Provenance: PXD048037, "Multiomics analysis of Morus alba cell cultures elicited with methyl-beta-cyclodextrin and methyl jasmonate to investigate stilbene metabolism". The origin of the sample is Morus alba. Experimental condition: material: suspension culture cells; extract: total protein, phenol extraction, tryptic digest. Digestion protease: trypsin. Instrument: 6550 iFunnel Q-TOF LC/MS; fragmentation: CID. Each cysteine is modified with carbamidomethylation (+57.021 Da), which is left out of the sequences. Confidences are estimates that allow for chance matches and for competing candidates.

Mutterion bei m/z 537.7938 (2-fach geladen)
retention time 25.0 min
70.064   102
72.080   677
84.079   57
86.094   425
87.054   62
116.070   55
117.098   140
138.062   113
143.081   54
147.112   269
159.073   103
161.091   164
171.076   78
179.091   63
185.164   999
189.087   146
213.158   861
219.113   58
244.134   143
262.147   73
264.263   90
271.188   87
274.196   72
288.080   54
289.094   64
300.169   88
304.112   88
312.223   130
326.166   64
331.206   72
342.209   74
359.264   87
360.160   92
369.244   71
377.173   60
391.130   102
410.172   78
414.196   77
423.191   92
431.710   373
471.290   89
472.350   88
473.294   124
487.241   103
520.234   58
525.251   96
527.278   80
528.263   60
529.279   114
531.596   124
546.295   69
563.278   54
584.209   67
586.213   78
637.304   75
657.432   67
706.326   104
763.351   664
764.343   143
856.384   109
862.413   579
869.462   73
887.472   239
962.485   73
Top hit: LVVGCQSGVR (high, 98%)
Mods: only the fixed ones | Formula: C44H79N15O14S | Calculated monoisotopic mass: 1073.5652 Da | Error: +7.3 ppm | Share of listed intensity explained: 53% | Bond coverage: 5 of 9 | Protein: Rhodanese domain-containing protein (L484_026666, W9SMZ2) | Position in protein: 95-104 | Observed mass: 1073.573 Da | Order not fixed by the main ion series: L1-V2, Q6-S7, G8-R10
Marked peaks: V immonium 72.080, L/I immonium 86.094, a2 185.164, b2 213.158, internal-CQ 289.094, b3 312.223, y3 331.206, b4 369.244, y8^2+ 431.710, b5 529.279, y5 546.295, y6 706.326, y7 763.351, y8 862.413